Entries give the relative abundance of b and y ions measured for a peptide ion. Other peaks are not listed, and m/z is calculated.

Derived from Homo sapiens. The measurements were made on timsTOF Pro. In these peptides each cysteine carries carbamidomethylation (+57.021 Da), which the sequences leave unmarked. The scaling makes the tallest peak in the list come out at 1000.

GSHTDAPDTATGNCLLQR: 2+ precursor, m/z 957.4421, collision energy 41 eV
282.120:893 [b3]
383.167:1000 [b4]
498.194:857 [b5]
529.346:179 [y4]
569.231:982 [b6]
666.284:411 [b7]
689.376:214 [y5]
781.311:447 [b8]
860.441:393 [y7]
953.396:946 [b10]
961.488:196 [y8]
1133.573:625 [y10]
1345.653:500 [y12]
1416.690:464 [y13]

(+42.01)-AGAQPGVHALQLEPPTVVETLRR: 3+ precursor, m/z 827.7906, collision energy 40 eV
242.114:882 [b3]
370.172:267 [b4]
387.235:310 [y6++]
487.293:123 [y8++]
524.246:251 [b6]
545.352:182 [y4]
584.346:962 [y10++]
623.315:214 [b7]
648.867:476 [y11++]
674.394:385 [y5]
705.409:749 [y12++]
706.370:444 [b14++]
760.374:251 [b8]
769.438:257 [y13++]
773.463:214 [y6]
805.420:118 [b16++]
825.981:433 [y14++]
831.411:283 [b9]
861.499:353 [y15++]
930.029:615 [y16++]
944.495:150 [b10]
979.563:118 [y17++]
1008.073:230 [y18++]
1056.600:1000 [y19++]
1070.632:64 [y9]
1072.553:257 [b11]
1120.629:59 [y20++]
1154.126:348 [b22++]
1167.684:118 [y10]
1314.680:53 [b13]

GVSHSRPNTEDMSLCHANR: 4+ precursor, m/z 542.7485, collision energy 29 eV
360.199:490 [y3]
497.258:510 [y4]
533.257:664 [b10++]
590.771:1000 [b11++]
624.321:596 [b6]
657.289:404 [y5]
699.807:500 [b13++]
770.373:192 [y6]

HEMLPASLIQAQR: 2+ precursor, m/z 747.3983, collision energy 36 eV
267.109:400 [b2]
374.215:268 [y3]
398.149:649 [b3]
502.273:132 [y4]
511.233:771 [b4]
608.286:122 [b5]
615.357:151 [y5]
679.323:190 [b6]
728.441:112 [y6]
815.473:249 [y7]
879.439:127 [b8]
886.510:63 [y8]
983.563:1000 [y9]
1096.647:229 [y10]
1120.582:127 [b10]
1227.688:181 [y11]

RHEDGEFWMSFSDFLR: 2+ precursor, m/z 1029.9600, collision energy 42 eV
423.210:537 [b3]
435.271:411 [y3]
538.237:453 [b4]
724.301:242 [b6]
871.369:116 [b7]
1057.449:1000 [b8]
1335.619:263 [y10]

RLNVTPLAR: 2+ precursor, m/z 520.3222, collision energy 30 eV
246.156:76 [y2]
270.192:167 [b2]
359.240:306 [y3]
384.235:493 [b3]
456.293:722 [y4]
483.304:1000 [b4]
557.341:403 [y5]
584.352:653 [b5]
656.409:201 [y6]
770.452:653 [y7]
794.488:583 [b7]
865.525:396 [b8]
883.536:319 [y8]

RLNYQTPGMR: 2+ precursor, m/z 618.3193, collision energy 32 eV
363.181:299 [y3]
384.235:883 [b3]
460.234:662 [y4]
547.299:857 [b4]
561.281:428 [y5]
675.357:260 [b5]
689.340:870 [y6]
776.405:1000 [b6]
852.403:857 [y7]
966.446:714 [y8]
1061.520:442 [b9]
1079.530:545 [y9]

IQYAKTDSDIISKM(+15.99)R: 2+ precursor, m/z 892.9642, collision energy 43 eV
450.249:708 [y3]
476.250:750 [b4]
650.365:979 [y5]
1080.535:1000 [y9]
1309.678:896 [y11]
1380.715:208 [y12]
1543.778:875 [y13]

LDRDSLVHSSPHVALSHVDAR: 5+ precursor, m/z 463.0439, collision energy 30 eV
229.118:270 [b2]
246.156:809 [y2]
299.159:317 [y5++]
342.675:613 [y6++]
361.183:344 [y3]
385.219:330 [b3]
399.217:257 [y7++]
400.219:252 [b7++]
434.735:365 [y8++]
460.251:943 [y4]
468.749:239 [b8++]
500.246:400 [b4]
512.265:143 [b9++]
552.799:91 [y10++]
555.781:391 [b10++]
587.278:1000 [b5]
597.310:683 [y5]
601.325:244 [y11++]
604.307:335 [b11++]
644.841:248 [y12++]
672.836:109 [b12++]
684.342:700 [y6]
688.357:226 [y13++]
700.362:800 [b6]
757.889:326 [b14++]
797.426:317 [y7]
799.431:874 [b7]
868.464:348 [y8]
936.490:304 [b8]
967.532:126 [y9]
1023.522:126 [b9]
1104.591:48 [y10]
1110.554:196 [b10]

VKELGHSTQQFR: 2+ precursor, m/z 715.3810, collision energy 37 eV
357.213:408 [b3]
450.246:776 [y3]
470.297:592 [b4]
664.378:263 [b6]
679.352:869 [y5]
766.384:540 [y6]
903.443:1000 [y7]
960.465:803 [y8]
980.516:447 [b9]
1073.549:895 [y9]